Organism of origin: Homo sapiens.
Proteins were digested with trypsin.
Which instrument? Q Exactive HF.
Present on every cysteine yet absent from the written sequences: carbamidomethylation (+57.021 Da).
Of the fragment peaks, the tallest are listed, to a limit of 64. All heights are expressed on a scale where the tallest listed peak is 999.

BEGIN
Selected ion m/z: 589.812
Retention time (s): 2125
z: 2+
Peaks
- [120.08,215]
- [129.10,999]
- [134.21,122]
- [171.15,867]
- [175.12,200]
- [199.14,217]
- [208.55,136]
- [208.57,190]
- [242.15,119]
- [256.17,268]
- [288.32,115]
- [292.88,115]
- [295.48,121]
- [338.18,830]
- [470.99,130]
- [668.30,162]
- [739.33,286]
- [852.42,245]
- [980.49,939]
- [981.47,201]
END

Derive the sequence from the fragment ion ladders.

The precursor has m/z 589.812 and charge 2+, which gives a neutral mass of 1177.609 Da.

We read the y series from the C-terminus, starting from water plus a proton (19.018):
y1 175.12: +156.10 = R
y2 338.18: +163.06 = Y
y? 668.30: +330.12 = a stretch of undetermined residues
y? 739.33: +71.03 = A
y? 852.42: +113.09 = L/I
y? 980.49: +128.07 = a gap consistent with Q, or A + G
The last y ion falls 198.13 short of MH+, which corresponds to perhaps V + V

Take a proton (1.007) as the start and read the b series from the N-terminus:
b2 199.14: +198.13 = perhaps V + V
b3 256.17: +57.03 = G

Across the two ladders, b 256.17 to the complement of y 852.42: 71.03 = A

What the steps support is <198.13>GALA<330.12>YR; they leave the rest open. L is written for L/I.

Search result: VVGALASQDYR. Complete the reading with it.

198.13 = VV (calculated 198.137)
330.12 = SQD (calculated 330.118)
The peptide's calculated mass is 1177.609 Da.

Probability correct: 99%
Interpreted peaks: 980.49 y9 | 171.15 a2 | 338.18 y2 | 739.33 y6 | 256.17 b3 | 852.42 y7 | 199.14 b2 | 175.12 y1 | 668.30 y5 | 242.15 GAL internal